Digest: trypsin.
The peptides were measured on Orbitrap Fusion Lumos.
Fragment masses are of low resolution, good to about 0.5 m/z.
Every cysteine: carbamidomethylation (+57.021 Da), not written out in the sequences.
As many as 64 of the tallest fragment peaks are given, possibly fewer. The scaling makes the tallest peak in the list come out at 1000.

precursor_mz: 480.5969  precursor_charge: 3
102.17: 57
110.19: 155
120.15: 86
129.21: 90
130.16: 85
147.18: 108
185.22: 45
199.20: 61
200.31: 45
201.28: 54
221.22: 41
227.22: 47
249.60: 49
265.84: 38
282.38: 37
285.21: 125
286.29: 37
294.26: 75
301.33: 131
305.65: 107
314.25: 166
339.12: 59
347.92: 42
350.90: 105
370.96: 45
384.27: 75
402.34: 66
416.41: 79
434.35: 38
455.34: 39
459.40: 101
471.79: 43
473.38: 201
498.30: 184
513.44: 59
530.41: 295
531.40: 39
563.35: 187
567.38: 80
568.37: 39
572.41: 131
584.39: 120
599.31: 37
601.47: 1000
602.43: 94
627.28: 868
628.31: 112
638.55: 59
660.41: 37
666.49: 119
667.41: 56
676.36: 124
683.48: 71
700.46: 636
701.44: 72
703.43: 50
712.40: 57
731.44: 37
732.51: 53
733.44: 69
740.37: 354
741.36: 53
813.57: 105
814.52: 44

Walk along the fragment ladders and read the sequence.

Given a precursor m/z of 480.5969 and a charge of 3+, the neutral mass equals 1438.769 Da.

y series read C-terminus first; origin at water plus a proton (19.018):
y1 147.18: +128.16 = K/Q
y3 416.41: +269.23 = possibly L/I + R
y4 530.41: +114.00 = N
y5 601.47: +71.06 = A
y6 700.46: +98.99 = V
y7 813.57: +113.11 = L/I
The gap from the last y ion to the whole peptide (MH+) is 626.21, which corresponds to an unassigned stretch

b series read N-terminus first; origin at a proton (1.007):
b2 285.21: +284.20 = possibly F + H, or H + M(+15.99), or K/Q + R
b3 384.27: +99.06 = V
b4 498.30: +114.03 = N
b5 627.28: +128.98 = E
b6 740.37: +113.09 = L/I

These steps get as far as {284.20}VNELVAN{269.23}(K/Q), leaving the gaps open. Leu and Ile weigh the same, so both are written L.

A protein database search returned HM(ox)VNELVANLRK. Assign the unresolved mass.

284.20 = HM(ox) (calculated 284.094)
269.23 = LR (calculated 269.185)
The peptide's calculated mass is 1438.771 Da.

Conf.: very high
Labelled peaks: y1 147.18 | y3 416.41 | y4 530.41 | y5 601.47 | y5++ 301.33 | y6 700.46 | y6++ 350.90 | y7 813.57 | y8++ 471.79 | b2 285.21 | b3 384.27 | b4 498.30 | b5 627.28 | b5++ 314.25 | b6 740.37 | y1-H2O 129.21 | y5-NH3 584.39 | y6-NH3 683.48 | immonium H 110.19 | y4 isotope 531.40 | y5 isotope 602.43 | b5 isotope 628.31 | y6 isotope 701.44 | b6 isotope 741.36 | y7 isotope 814.52